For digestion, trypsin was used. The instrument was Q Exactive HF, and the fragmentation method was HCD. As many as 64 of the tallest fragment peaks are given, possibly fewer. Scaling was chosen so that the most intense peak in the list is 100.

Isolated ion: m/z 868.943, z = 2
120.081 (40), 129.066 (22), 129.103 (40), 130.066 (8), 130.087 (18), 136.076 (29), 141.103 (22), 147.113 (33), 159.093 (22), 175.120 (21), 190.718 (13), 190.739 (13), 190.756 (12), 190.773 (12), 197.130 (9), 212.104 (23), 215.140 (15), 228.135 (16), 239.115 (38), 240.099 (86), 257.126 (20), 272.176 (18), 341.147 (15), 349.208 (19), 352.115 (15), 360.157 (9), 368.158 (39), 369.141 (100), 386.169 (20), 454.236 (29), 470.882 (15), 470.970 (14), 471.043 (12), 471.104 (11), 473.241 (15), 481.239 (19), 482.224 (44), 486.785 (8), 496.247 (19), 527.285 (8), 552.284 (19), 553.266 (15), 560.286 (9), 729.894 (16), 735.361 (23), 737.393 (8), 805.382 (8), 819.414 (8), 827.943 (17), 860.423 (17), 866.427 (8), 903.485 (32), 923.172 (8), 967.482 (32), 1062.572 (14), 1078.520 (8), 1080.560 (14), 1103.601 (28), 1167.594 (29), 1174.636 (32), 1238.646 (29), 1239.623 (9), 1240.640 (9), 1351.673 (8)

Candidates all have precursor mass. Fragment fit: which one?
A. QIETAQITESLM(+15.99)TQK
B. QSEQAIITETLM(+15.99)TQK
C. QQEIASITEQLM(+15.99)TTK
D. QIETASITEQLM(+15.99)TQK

C: QQEIASITEQLM(+15.99)TTK. b and y ions matched: 1 for A, 5 for B, 11 for C and 1 for D.

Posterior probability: 99%
Ions assigned: 129.103 [y1-H2O] | 130.087 [y1-NH3] | 147.113 [y1] | 197.130 [int(IT-H2O)] | 215.140 [int(IT)] | 239.115 [b2-H2O] | 240.099 [b2-NH3] | 257.126 [b2] | 349.208 [y3] | 368.158 [b3-H2O] | 369.141 [b3-NH3] | 386.169 [b3] | 481.239 [b4-H2O] | 482.224 [b4-NH3] | 496.247 [y4] | 552.284 [b5-H2O] | 553.266 [b5-NH3] | 737.393 [y6] | 860.423 [p-NH3++] | 866.427 [y7] | 903.485 [y8-CH4SO] | 967.482 [y8] | 1062.572 [y9-H2O] | 1080.560 [y9] | 1103.601 [y10-CH4SO] | 1167.594 [y10] | 1174.636 [y11-CH4SO] | 1238.646 [y11]